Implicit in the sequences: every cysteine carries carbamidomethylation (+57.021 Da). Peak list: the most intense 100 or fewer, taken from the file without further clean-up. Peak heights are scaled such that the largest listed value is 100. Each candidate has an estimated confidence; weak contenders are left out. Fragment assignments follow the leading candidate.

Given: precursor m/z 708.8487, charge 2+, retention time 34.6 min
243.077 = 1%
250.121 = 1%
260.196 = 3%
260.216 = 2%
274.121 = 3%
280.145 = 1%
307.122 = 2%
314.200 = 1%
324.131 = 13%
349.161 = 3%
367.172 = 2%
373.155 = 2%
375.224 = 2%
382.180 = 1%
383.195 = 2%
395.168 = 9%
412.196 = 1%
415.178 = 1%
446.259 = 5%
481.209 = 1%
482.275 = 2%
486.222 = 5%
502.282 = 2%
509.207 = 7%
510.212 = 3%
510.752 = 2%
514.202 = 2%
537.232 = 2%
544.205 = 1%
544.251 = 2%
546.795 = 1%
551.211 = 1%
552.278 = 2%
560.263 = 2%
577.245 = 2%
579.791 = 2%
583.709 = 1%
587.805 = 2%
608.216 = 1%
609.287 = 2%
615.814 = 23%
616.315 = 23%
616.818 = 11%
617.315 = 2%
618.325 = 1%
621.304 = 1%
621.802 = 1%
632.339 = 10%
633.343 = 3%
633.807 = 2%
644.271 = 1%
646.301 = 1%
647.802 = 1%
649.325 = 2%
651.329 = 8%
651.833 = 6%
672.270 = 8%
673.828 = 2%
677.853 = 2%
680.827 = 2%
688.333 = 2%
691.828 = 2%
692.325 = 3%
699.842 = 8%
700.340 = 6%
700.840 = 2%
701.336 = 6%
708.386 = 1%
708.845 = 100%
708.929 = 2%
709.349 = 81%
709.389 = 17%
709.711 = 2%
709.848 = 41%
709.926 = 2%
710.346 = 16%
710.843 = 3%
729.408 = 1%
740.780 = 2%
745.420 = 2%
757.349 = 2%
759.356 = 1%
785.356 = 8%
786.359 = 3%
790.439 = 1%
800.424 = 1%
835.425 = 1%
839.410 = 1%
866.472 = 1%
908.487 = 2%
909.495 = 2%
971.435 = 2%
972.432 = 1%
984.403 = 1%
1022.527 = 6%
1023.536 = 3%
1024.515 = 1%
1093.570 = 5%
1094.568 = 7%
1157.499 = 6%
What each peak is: 260.196 -> y2 +LK; 375.224 -> y3 +D; 446.259 -> y4 +A; 632.339 -> y5 +W; 745.420 -> y6 +L; 908.487 -> y7 +Y; 1022.527 -> y8 +N; 1093.570 -> y9 +A; 615.814 -> y10^2+ +H; 651.329 -> y11^2+ +A; 324.131 -> b3 +DAH; 395.168 -> b4 +A; 509.207 -> b5 +N; 672.270 -> b6 +Y; 785.356 -> b7 +L; 971.435 -> b8 +W; 486.222 -> b8^2+; 1157.499 -> b10 +AD; 367.172 -> a4; 699.842 -> parent-H2O^2+; 708.845 -> parent^2+; 510.212 -> b5 13C; 616.315 -> y10^2+ 13C; 616.818 -> y10^2+ 13C2; 617.315 -> y10^2+ 13C3; 633.343 -> y5 13C; 651.833 -> y11^2+ 13C; 700.340 -> parent-H2O^2+ 13C; 700.840 -> parent-H2O^2+ 13C2; 709.349 -> parent^2+ 13C; 709.848 -> parent^2+ 13C2; 710.346 -> parent^2+ 13C3; 786.359 -> b7 13C; 909.495 -> y7 13C; 972.432 -> b8 13C; 1023.536 -> y8 13C
Possible peptides:
1. DAHANYLWADLK [99%]
PTMs: none; Calculated monoisotopic mass: 1415.6834 Da; Precursor mass error: -0.4 ppm; Bond coverage: 10 of 11; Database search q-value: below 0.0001

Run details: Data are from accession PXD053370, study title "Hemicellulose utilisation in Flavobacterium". This one is from Flavobacterium sp. F52. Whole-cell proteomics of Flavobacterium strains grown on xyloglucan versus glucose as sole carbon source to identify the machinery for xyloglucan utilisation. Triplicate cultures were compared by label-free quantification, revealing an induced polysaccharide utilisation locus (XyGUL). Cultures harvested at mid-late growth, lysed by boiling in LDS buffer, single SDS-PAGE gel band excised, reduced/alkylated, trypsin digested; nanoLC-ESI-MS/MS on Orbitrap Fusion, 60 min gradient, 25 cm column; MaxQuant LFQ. Proteolytic enzyme: trypsin. MS used: Orbitrap Fusion.